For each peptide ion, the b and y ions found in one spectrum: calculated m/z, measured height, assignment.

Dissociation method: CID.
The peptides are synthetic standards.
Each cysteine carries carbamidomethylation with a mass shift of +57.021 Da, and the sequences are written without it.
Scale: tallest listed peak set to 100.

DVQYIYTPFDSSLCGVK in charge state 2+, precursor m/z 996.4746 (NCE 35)
-----
    303.203 [1] "y3"
    343.161 [6] "b3"
    433.208 [1] "y8(2+)"
    463.233 [3] "y4"
    506.225 [18] "b4"
    555.268 [2] "y10(2+)"
    576.317 [1] "y5"
    605.792 [1] "y11(2+)"
    619.309 [26] "b5"
    663.349 [2] "y6"
    743.866 [1] "y13(2+)"
    750.381 [4] "y7"
    782.372 [28] "b6"
    825.398 [2] "y14(2+)"
    865.408 [16] "y8"
    883.420 [47] "b7"
    889.427 [11] "y15(2+)"
    980.472 [1] "b8"
    1012.477 [2] "y9"
    1109.530 [100] "y10"
    1127.541 [2] "b9"
    1210.577 [71] "y11"
    1242.568 [1] "b10"
    1329.600 [2] "b11"
    1373.641 [75] "y12"
    1416.632 [1] "b12"
    1486.725 [14] "y13"
    1529.716 [2] "b13"
    1649.788 [5] "y14"
    1689.746 [2] "b14"
    1746.768 [1] "b15"
    1777.847 [1] "y15"
    1845.836 [7] "b16"
-----

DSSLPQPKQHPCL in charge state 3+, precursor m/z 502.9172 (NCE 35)
-----
    203.066 [8] "b2"
    290.098 [2] "b3"
    292.133 [1] "y2"
    389.185 [6] "y3"
    403.182 [5] "b4"
    427.224 [1] "b8(2+)"
    440.229 [2] "y7(2+)"
    491.254 [56] "b9(2+)"
    504.258 [1] "y8(2+)"
    526.244 [1] "y4"
    552.785 [68] "y9(2+)"
    559.783 [3] "b10(2+)"
    608.309 [1] "b11(2+)"
    609.327 [23] "y10(2+)"
    628.294 [1] "b6"
    652.843 [100] "y11(2+)"
    654.303 [28] "y5"
    688.325 [3] "b12(2+)"
    696.359 [1] "y12(2+)"
    725.346 [1] "b7"
    782.398 [1] "y6"
    853.441 [1] "b8"
    879.451 [1] "y7"
    1007.509 [1] "y8"
    1118.559 [1] "b10"
    1391.710 [1] "y12"
-----

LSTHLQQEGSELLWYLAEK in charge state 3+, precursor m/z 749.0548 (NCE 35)
-----
    276.155 [10] "y2"
    302.171 [1] "b3"
    347.193 [30] "y3"
    404.719 [2] "b7(2+)"
    405.213 [2] "y6(2+)"
    439.230 [1] "b4"
    460.277 [23] "y4"
    461.755 [10] "y7(2+)"
    469.241 [3] "b8(2+)"
    497.751 [2] "b9(2+)"
    518.297 [2] "y8(2+)"
    541.267 [3] "b10(2+)"
    552.314 [3] "b5"
    582.819 [3] "y9(2+)"
    605.789 [31] "b11(2+)"
    623.340 [46] "y5"
    662.331 [73] "b12(2+)"
    680.373 [7] "b6"
    718.873 [91] "b13(2+)"
    719.367 [91] "y12(2+)"
    783.396 [3] "y13(2+)"
    808.431 [3] "b7"
    809.419 [100] "y6"
    811.912 [32] "b14(2+)"
    847.425 [1] "y14(2+)"
    893.444 [24] "b15(2+)"
    903.967 [3] "y15(2+)"
    922.503 [53] "y7"
    937.474 [5] "b8"
    949.986 [66] "b16(2+)"
    985.505 [23] "b17(2+)"
    994.495 [5] "b9"
    1023.021 [3] "y17(2+)"
    1035.587 [17] "y8"
    1050.026 [26] "b18(2+)"
    1066.537 [1] "y18(2+)"
    1081.527 [2] "b10"
    1164.630 [3] "y9"
    1210.570 [6] "b11"
    1251.662 [1] "y10"
    1308.683 [3] "y11"
    1323.654 [4] "b12"
    1436.738 [1] "b13"
    1437.726 [2] "y12"
    1622.817 [1] "b14"
-----

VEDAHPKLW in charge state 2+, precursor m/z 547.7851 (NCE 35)
-----
    205.097 [42] "y1"
    229.118 [27] "b2"
    272.168 [2] "y4(2+)"
    318.181 [55] "y2"
    325.151 [2] "b6(2+)"
    340.698 [17] "y5(2+)"
    344.145 [37] "b3"
    376.216 [17] "y6(2+)"
    389.198 [2] "b7(2+)"
    415.182 [15] "b4"
    433.730 [100] "y7(2+)"
    445.740 [53] "b8(2+)"
    446.276 [53] "y3"
    498.251 [37] "y8(2+)"
    543.329 [5] "y4"
    552.241 [13] "b5"
    649.294 [5] "b6"
    680.388 [44] "y5"
    751.425 [26] "y6"
    777.389 [51] "b7"
    866.452 [69] "y7"
    890.473 [51] "b8"
    995.495 [8] "y8"
-----

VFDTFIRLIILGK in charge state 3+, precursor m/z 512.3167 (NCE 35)
-----
    147.113 [1] "y1"
    159.113 [1] "y3(2+)"
    204.134 [1] "y2"
    215.655 [1] "y4(2+)"
    247.144 [22] "b2"
    272.197 [1] "y5(2+)"
    317.218 [1] "y3"
    362.171 [4] "b3"
    406.789 [3] "y7(2+)"
    430.302 [5] "y4"
    440.240 [2] "b7(2+)"
    463.219 [8] "b4"
    463.331 [8] "y8(2+)"
    496.782 [2] "b8(2+)"
    536.866 [9] "y9(2+)"
    543.386 [2] "y5"
    553.324 [3] "b9(2+)"
    587.390 [28] "y10(2+)"
    610.287 [2] "b5"
    644.903 [100] "y11(2+)"
    656.471 [2] "y6"
    666.408 [1] "b11(2+)"
    694.919 [1] "b12(2+)"
    718.437 [61] "y12(2+)"
    723.371 [1] "b6"
    812.572 [1] "y7"
    879.472 [1] "b7"
    925.656 [1] "y8"
    992.556 [1] "b8"
    1072.724 [1] "y9"
    1105.641 [1] "b9"
    1218.724 [1] "b10"
    1288.799 [1] "y11"
-----

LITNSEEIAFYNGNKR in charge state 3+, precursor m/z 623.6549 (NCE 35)
-----
    175.119 [1] "y1"
    209.132 [1] "y3(2+)"
    227.175 [5] "b2"
    294.664 [1] "y5(2+)"
    303.214 [1] "y2"
    328.223 [1] "b3"
    376.196 [1] "y6(2+)"
    417.257 [1] "y3"
    442.266 [1] "b4"
    474.278 [1] "y4"
    485.249 [1] "y8(2+)"
    529.298 [1] "b5"
    588.321 [3] "y5"
    606.312 [10] "y10(2+)"
    658.341 [1] "b6"
    670.833 [2] "y11(2+)"
    714.349 [2] "y12(2+)"
    751.385 [1] "y6"
    771.371 [7] "y13(2+)"
    787.383 [1] "b7"
    821.895 [100] "y14(2+)"
    878.437 [4] "y15(2+)"
    898.453 [1] "y7"
    900.467 [1] "b8"
    969.490 [1] "y8"
    971.504 [1] "b9"
    1082.574 [1] "y9"
    1118.573 [1] "b10"
-----

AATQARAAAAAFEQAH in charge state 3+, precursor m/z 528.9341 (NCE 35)
-----
    156.077 [5] "y1"
    178.090 [1] "y3(2+)"
    227.114 [8] "y2"
    244.129 [6] "b3"
    300.167 [1] "b6(2+)"
    316.145 [18] "y5(2+)"
    335.685 [3] "b7(2+)"
    351.664 [8] "y6(2+)"
    355.172 [11] "y3"
    371.204 [14] "b8(2+)"
    372.188 [2] "b4"
    387.182 [13] "y7(2+)"
    406.722 [28] "b9(2+)"
    422.701 [10] "y8(2+)"
    442.241 [66] "b10(2+)"
    443.225 [31] "b5"
    458.220 [5] "y9(2+)"
    477.759 [89] "b11(2+)"
    484.215 [38] "y4"
    493.738 [50] "y10(2+)"
    551.294 [16] "b12(2+)"
    571.789 [4] "y11(2+)"
    599.326 [6] "b6"
    607.307 [20] "y12(2+)"
    615.815 [14] "b13(2+)"
    631.283 [100] "y5"
    670.363 [8] "b7"
    671.337 [20] "y13(2+)"
    702.321 [48] "y6"
    715.363 [19] "b15(2+)"
    721.860 [18] "y14(2+)"
    741.400 [7] "b8"
    757.379 [2] "y15(2+)"
    773.358 [14] "y7"
    812.437 [12] "b9"
    844.395 [10] "y8"
    883.474 [9] "b10"
    915.432 [1] "y9"
    954.512 [8] "b11"
    986.469 [1] "y10"
    1101.580 [1] "b12"
-----

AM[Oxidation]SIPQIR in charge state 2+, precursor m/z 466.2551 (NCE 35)
-----
    175.119 [3] "y1"
    219.080 [15] "b2"
    257.161 [1] "y4(2+)"
    288.203 [6] "y2"
    306.112 [7] "b3"
    357.219 [1] "y6(2+)"
    416.262 [4] "y3"
    419.196 [26] "b4"
    430.737 [4] "y7(2+)"
    513.314 [100] "y4"
    516.249 [1] "b5"
    626.398 [8] "y5"
    644.307 [1] "b6"
    713.430 [54] "y6"
    757.391 [3] "b7"
    860.466 [1] "y7"
-----

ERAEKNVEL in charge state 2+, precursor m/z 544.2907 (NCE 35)
-----
    261.145 [9] "y2"
    286.151 [10] "b2"
    301.679 [1] "y5(2+)"
    307.666 [1] "b5(2+)"
    357.188 [9] "b3"
    360.213 [6] "y3"
    364.688 [8] "b6(2+)"
    414.222 [33] "b7(2+)"
    474.256 [4] "y4"
    478.743 [88] "b8(2+)"
    479.769 [100] "y8(2+)"
    486.231 [33] "b4"
    602.351 [9] "y5"
    614.326 [35] "b5"
    728.369 [19] "b6"
    731.393 [3] "y6"
    802.430 [10] "y7"
    827.437 [70] "b7"
    956.480 [2] "b8"
    958.532 [1] "y8"
-----

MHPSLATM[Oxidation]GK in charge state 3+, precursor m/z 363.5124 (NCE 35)
-----
    135.057 [1] "b2(2+)"
    147.113 [6] "y1"
    176.088 [1] "y3(2+)"
    204.134 [4] "y2"
    226.612 [12] "y4(2+)"
    227.099 [5] "b4(2+)"
    262.131 [45] "y5(2+)"
    269.107 [100] "b2"
    283.641 [23] "b5(2+)"
    319.160 [72] "b6(2+)"
    362.189 [1] "y7(2+)"
    366.159 [1] "b3"
    369.684 [6] "b7(2+)"
    410.715 [8] "y8(2+)"
    443.202 [9] "b8(2+)"
    452.217 [55] "y4"
    453.191 [23] "b4"
    471.712 [14] "b9(2+)"
    479.245 [16] "y9(2+)"
    523.254 [31] "y5"
    566.276 [23] "b5"
    636.339 [1] "y6"
    637.313 [5] "b6"
    723.371 [1] "y7"
    820.423 [1] "y8"
-----